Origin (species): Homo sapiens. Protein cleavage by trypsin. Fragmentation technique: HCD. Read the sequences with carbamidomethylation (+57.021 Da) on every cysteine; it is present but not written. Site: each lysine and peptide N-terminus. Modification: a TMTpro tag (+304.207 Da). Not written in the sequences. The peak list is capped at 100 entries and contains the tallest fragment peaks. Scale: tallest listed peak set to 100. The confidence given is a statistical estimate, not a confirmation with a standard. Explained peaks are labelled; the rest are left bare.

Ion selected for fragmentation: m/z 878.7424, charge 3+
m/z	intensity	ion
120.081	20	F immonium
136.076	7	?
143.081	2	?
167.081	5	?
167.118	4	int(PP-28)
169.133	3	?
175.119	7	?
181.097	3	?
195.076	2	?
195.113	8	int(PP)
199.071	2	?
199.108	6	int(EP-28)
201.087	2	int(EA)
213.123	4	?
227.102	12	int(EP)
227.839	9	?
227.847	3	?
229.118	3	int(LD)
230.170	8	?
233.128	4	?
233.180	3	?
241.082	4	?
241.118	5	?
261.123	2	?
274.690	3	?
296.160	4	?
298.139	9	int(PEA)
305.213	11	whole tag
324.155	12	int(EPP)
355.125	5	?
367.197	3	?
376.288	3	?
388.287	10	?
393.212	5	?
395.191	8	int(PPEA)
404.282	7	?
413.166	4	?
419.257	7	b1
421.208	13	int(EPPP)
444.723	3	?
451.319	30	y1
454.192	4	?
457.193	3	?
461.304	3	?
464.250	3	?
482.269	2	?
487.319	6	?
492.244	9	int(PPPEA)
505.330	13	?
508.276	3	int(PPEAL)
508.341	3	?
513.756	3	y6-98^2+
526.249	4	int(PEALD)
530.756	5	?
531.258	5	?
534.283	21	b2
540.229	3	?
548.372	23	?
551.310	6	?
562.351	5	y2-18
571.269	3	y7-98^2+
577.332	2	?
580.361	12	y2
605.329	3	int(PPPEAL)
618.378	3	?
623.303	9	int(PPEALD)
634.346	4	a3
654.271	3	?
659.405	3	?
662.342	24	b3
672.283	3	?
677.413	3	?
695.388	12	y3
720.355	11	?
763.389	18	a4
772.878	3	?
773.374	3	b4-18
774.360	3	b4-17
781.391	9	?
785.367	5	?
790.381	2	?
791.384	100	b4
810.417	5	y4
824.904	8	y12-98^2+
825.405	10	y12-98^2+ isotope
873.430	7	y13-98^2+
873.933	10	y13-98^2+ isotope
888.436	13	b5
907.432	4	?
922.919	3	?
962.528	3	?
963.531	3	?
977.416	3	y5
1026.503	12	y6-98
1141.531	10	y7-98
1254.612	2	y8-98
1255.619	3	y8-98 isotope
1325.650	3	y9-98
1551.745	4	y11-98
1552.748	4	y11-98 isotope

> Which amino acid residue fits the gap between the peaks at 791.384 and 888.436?
Measured gap 97.052 versus residue mass 97.053: a match to proline (P).

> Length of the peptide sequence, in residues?
The peptide has 17 residues.

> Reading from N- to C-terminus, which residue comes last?
K (lysine).

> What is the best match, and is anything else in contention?
1) NDQEPPPEALDFS[Phospho]DDEK [very strong, 99%]

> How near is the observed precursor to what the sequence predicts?
Taking 878.7416 as the calculated m/z, the error equals +0.9 ppm.

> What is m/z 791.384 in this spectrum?
m/z 791.384: b4, the first 4 residues (NDQE), charge 1+.

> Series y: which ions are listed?
y1, y2, y3, y4 and y5.